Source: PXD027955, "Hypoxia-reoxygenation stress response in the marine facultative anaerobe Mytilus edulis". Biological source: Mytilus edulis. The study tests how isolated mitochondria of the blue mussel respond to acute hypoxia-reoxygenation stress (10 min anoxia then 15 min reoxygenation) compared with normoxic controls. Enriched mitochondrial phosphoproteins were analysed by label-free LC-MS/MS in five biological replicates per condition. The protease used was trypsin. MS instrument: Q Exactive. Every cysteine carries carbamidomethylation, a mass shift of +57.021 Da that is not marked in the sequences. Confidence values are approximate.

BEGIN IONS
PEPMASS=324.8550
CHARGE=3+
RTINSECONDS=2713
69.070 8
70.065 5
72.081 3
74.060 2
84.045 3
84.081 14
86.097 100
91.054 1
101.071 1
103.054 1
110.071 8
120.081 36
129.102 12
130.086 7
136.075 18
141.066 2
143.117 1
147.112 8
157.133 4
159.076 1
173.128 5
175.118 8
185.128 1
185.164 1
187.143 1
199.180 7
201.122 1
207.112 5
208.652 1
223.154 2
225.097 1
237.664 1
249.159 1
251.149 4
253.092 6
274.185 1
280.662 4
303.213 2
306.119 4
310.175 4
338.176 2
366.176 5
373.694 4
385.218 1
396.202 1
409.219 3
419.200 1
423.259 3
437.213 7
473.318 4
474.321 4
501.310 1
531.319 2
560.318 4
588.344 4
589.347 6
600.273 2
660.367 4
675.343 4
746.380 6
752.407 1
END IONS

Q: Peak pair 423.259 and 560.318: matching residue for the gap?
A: The gap amounts to 137.059; the matching residue is histidine (H) at residue mass 137.059.

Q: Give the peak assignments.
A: 147.112 (y1) | 74.060 (y1²⁺) | 310.175 (y2) | 423.259 (y3) | 560.318 (y4) | 280.662 (y4²⁺) | 675.343 (y5) | 338.176 (y5²⁺) | 746.380 (y6) | 373.694 (y6²⁺) | 129.102 (y1-H2O) | 130.086 (y1-NH3) | 199.180 (a2) | 157.133 (int IA-CO) | 185.128 (int IA) | 223.154 (int HL-CO) | 225.097 (int DH-CO) | 251.149 (int HL) | 253.092 (int DH) | 366.176 (int DHL) | 437.213 (int IADH) | 84.081 (K-NH3 immonium) | 86.097 (L/I immonium) | 110.071 (H immonium) | 136.075 (Y immonium)

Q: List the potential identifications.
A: IIADHLYK
Chance of being right: 0.99

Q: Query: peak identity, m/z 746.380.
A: m/z 746.380 corresponds to y6, i.e. the last 6 residues (ADHLYK), charge 1+.

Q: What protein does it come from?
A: Torsin (MEDL_64158, A0A8S3V417), residues 119 to 126 (shared; other genes: 1).

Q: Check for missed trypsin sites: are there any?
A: No.

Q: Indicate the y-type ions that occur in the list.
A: y1, y2, y3, y4, y5 and y6.